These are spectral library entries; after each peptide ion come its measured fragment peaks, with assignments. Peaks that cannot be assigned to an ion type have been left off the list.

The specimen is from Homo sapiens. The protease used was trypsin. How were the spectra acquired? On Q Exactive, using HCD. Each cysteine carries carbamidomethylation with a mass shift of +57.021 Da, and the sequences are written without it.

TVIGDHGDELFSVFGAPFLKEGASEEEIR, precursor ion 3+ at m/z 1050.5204
120.081 51 imm F
173.128 43 a2
175.119 19 y1
201.123 44 b2
217.133 19 int PF-CO
245.128 30 int PF
288.203 41 y2
358.212 19 int PFL
623.314 20 b6
627.292 24 b12-H2O(2+)
752.884 100 y13(2+)
762.361 19 y6
788.401 16 y14(2+)
816.913 17 y15(2+)
890.421 79 y8
924.404 20 b9
983.814 24 y27(3+)
984.146 77 y27(3+) iso1
1019.461 93 y9
1037.489 30 b10
1044.848 33 parent-NH3(3+)
1147.558 67 y10
1184.557 25 b11
1253.579 26 b12-H2O
1260.641 25 y11
1264.120 19 y23(2+)
1264.621 41 y23(2+) iso1
1271.589 21 b12
1352.648 19 b13-H2O
1370.657 19 b13
1504.763 93 y13
1632.821 20 y15
1645.786 36 b16
1646.788 41 b16 iso1
Confidence: 99%

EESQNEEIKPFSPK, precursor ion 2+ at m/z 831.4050
129.102 63 y1-H2O
147.113 15 y1
216.098 17 int SQ
226.155 8 y2-H2O
231.097 15 a2
241.082 16 b2-H2O
244.165 52 y2
259.092 16 b2
328.114 12 b3-H2O
331.197 26 y3
373.134 9 int NEE
460.254 8 y4-H2O
570.214 9 b5-H2O
575.318 100 y5
588.224 8 b5
650.335 8 y11-NH3(2+)
699.256 17 b6-H2O
702.361 29 y12(2+)
703.411 38 y6
816.494 23 y7
822.394 33 parent-H2O(2+)
828.299 8 b7-H2O
945.542 30 y8
1074.581 27 y9
1171.600 11 y10-NH3
1188.625 38 y10
1403.715 13 y12
Confidence: 99%

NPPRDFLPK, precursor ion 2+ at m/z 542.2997
120.081 32 imm F
129.102 100 y1-H2O
130.086 21 y1-NH3
147.113 36 y1
184.108 7 a2
195.076 8 b2-NH3
212.103 10 b2
226.155 17 y2-H2O
244.165 67 y2
485.279 18 y8(2+)
580.283 13 b5
727.346 15 b6
812.440 45 a7
823.407 11 b7-NH3
840.435 69 b7
872.498 15 y7
Confidence: 99%

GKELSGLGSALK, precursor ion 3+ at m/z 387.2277
129.102 49 y1-H2O
130.086 16 y1-NH3
145.061 7 int SG
147.113 34 y1
186.124 10 b2
198.087 30 int GSA-H2O
201.123 19 y4-NH3(2+)
216.098 15 int GSA
260.197 23 y2
297.155 8 b3-H2O
315.166 9 b3
331.234 18 y3
418.266 14 y4
457.277 13 y5-H2O
475.287 100 y5
554.292 11 b6-H2O
572.302 30 b6
588.373 8 y6
645.392 13 y7
Confidence: 99%

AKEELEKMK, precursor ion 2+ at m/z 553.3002
129.102 100 y1-H2O
130.086 6 y1-NH3
147.113 9 y1
183.113 4 b2-NH3
200.139 17 b2
240.134 6 int KE-H2O
243.134 2 int EL
258.145 3 int KE
278.153 8 y2
311.171 4 b3-H2O
329.182 7 b3
354.165 3 int EEL-H2O
372.176 3 int EEL
406.248 8 y3
444.727 2 y7-H2O(2+)
458.224 2 b4
501.217 3 int EELE
508.776 3 y8-H2O(2+)
509.269 3 y8-NH3(2+)
517.780 14 y8(2+)
535.290 7 y4
544.293 5 parent-H2O(2+)
571.307 2 b5
648.374 9 y5
700.349 3 b6
759.405 3 y6-H2O
777.416 18 y6
828.447 4 b7
888.448 11 y7-H2O
906.458 59 y7
941.473 3 b8-H2O
959.484 5 b8
Confidence: 99%

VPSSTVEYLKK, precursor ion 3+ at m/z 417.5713
102.055 37 imm E
129.102 100 y1-H2O
130.086 22 y1-NH3
136.076 30 imm Y
147.112 30 y1
157.097 26 int PS-CO
169.133 14 a2
185.092 22 int PS
242.186 20 int LK
275.207 37 y2
331.697 13 y5-H2O(2+)
373.171 31 int PSST
384.548 22 y10(3+)
388.291 21 y3
444.245 12 a5
454.228 18 b5-H2O
472.239 16 b5
527.792 16 y9(2+)
534.289 34 int EYLK
551.354 47 y4
576.320 17 y10(2+)
662.386 16 y5-H2O
680.396 54 y5
779.463 19 y6
880.512 18 y7
967.542 27 y8
1054.576 43 y9
Confidence: 99%